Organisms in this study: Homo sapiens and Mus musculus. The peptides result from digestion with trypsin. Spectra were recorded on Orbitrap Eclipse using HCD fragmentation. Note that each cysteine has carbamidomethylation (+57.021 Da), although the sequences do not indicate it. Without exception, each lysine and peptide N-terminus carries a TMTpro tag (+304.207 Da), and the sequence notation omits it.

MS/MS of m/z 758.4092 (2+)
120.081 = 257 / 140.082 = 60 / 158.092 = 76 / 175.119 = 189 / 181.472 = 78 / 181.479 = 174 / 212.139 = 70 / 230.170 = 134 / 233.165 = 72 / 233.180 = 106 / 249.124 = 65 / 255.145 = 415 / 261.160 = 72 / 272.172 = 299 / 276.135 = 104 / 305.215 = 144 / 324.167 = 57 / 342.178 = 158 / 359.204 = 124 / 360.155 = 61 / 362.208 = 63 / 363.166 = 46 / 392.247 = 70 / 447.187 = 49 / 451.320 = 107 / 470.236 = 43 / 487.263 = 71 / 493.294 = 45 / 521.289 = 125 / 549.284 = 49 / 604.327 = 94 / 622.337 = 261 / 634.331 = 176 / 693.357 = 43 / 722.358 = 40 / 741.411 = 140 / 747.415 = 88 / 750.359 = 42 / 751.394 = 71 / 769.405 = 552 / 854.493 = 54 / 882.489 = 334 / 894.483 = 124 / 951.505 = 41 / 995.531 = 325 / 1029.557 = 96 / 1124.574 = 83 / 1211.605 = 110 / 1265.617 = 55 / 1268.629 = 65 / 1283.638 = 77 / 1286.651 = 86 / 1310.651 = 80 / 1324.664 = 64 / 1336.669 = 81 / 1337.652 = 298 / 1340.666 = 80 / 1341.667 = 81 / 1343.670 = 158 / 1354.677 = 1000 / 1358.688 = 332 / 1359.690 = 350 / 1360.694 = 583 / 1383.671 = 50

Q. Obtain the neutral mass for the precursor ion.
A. Applying (m/z − 1.00728) × 2 yields 1514.804 Da.

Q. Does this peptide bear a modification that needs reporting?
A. No modifications to list.

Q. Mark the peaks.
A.
  769.405 b4
  255.145 y2-NH3
  882.489 b5
  995.531 y8
  272.172 y2
  622.337 b3
  120.081 Imm-F
  175.119 y1
  634.331 y5
  342.178 y3-NH3
  305.215 tag ion
  741.411 a4
  521.289 b2
  359.204 y3
  894.483 y7
  276.135 int FQ
  1029.557 b6
  604.327 b3-H2O
  747.415 y6
  1124.574 y9
  158.092 y1-NH3
  233.165 int FI-CO
  261.160 int FI
  751.394 b4-H2O
  487.263 y4
  392.247 b1
  249.124 int TF
  1324.664 b9-NH3
  362.208 int TFI
  854.493 a5
  363.166 int FQS
  493.294 a2
  470.236 y4-NH3

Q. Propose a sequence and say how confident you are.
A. SETFIFQSPR 99%

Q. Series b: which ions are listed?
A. b1, b2, b3, b4, b5 and b6.